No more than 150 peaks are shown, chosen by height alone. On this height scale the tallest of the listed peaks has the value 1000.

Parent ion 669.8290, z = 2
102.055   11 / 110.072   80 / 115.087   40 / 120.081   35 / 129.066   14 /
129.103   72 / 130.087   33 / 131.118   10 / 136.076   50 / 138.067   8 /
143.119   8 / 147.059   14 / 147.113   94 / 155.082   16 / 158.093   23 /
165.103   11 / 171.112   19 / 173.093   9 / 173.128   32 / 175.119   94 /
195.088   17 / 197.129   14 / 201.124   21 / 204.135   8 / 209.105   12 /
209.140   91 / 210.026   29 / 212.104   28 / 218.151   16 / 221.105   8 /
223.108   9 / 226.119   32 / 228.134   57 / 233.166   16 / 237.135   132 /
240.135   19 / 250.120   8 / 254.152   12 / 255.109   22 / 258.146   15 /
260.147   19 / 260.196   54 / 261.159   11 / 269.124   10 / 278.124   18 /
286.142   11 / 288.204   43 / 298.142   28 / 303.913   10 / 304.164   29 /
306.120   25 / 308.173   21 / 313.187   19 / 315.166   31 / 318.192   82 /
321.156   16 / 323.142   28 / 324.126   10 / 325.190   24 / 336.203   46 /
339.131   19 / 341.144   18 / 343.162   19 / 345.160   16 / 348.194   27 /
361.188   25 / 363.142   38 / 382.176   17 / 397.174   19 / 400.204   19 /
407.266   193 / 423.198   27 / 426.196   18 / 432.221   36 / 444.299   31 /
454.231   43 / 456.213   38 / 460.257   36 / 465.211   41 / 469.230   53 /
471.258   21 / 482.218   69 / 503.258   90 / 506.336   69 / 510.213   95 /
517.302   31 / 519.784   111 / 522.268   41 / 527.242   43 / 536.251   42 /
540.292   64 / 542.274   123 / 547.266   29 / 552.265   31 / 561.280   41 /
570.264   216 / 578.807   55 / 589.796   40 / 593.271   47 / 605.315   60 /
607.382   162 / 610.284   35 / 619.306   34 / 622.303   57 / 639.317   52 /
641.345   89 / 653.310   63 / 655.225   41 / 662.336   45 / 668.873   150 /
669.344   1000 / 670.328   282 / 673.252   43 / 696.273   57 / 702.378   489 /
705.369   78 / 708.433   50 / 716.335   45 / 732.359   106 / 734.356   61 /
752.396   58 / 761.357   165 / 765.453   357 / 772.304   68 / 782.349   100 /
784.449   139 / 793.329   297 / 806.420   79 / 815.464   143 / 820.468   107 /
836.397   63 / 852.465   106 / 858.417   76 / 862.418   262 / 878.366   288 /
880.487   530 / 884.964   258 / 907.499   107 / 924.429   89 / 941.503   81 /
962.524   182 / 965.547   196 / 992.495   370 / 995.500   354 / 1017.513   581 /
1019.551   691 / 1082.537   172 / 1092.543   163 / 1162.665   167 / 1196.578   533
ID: AAGGSDDGTTVFIK
Posterior probability: 99%
Other contenders: nothing close
PTMs: none
Mass error: -2.1 ppm
Share of listed intensity explained: 21%
Measured neutral mass: 1337.643 Da
Peak annotations:
  115.087 a2
  120.081 imm. F
  129.103 y1-H2O
  130.087 y1-NH3
  147.113 y1
  260.196 y2
  348.194 int(TVF)
  407.266 y3
  506.336 y4
  561.280 y11-H2O^2
  589.796 y12-H2O^2
  607.382 y5
  708.433 y6
  765.453 y7
  880.487 y8
  995.500 y9
  1082.537 y10
  1196.578 y12

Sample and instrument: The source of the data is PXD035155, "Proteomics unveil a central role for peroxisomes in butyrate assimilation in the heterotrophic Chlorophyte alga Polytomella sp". Material from Polytomella sp. SAG 198.80 was analysed. Conditions of this sample: strain: SAG 198.80; material: cells; medium: HAP medium with acetate (1 gC/L); time: exponential growth phase. Digested with trypsin. The spectra were recorded on Q Exactive HF.